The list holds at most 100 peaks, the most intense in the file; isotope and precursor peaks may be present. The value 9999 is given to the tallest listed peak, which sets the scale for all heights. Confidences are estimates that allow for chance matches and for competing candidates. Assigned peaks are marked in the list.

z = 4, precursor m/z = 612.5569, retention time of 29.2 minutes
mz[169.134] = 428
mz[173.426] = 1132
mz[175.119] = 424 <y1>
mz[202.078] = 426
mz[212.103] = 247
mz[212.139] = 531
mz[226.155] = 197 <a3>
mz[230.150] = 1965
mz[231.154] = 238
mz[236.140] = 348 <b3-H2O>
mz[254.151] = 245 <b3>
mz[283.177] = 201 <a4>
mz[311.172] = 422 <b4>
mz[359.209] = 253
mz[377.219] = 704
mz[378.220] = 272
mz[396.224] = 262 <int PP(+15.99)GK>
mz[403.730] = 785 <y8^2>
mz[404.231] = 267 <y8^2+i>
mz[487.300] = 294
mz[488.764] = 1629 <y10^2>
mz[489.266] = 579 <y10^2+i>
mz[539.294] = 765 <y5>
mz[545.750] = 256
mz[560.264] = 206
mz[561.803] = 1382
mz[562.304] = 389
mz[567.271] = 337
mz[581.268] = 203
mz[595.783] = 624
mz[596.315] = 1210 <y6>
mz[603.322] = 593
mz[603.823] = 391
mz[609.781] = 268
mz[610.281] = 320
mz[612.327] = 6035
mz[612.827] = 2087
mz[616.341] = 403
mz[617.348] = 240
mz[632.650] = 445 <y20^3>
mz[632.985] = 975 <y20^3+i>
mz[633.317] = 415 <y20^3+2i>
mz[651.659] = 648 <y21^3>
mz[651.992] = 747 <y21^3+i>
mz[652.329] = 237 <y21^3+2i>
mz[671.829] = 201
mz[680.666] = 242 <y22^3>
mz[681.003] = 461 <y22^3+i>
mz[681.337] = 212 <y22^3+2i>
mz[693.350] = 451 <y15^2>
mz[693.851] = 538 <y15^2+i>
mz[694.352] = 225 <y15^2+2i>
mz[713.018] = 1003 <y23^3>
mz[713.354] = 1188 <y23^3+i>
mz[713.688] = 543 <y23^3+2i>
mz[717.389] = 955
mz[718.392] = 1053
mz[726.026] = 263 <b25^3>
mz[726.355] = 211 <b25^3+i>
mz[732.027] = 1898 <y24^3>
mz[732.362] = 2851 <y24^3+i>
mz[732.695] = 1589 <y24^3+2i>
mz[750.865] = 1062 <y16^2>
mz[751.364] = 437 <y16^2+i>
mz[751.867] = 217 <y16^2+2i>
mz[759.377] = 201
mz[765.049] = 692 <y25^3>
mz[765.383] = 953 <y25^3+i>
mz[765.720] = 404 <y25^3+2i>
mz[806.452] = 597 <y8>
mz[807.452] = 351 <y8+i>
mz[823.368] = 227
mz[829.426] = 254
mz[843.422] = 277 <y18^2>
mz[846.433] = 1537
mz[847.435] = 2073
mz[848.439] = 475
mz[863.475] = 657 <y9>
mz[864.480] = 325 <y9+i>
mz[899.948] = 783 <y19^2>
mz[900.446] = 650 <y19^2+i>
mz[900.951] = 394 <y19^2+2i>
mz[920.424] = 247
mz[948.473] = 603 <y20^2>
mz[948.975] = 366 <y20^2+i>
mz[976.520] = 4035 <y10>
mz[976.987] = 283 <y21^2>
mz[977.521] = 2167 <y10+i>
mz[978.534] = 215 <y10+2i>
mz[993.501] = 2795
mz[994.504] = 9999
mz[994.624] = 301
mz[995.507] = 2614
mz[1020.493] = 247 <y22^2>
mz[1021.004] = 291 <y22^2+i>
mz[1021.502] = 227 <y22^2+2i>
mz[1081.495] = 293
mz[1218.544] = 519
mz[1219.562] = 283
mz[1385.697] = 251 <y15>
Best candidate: GPVGPSGPP(+15.99)GKDGASGHP(+15.99)GPIGPP(+15.99)GPR (prob. 65%)
Precursor neutral mass: 2446.198 Da

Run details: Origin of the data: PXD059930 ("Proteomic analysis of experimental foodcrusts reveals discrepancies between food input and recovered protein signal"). The digest was prepared with trypsin. Spectra were recorded on Orbitrap Fusion using HCD fragmentation.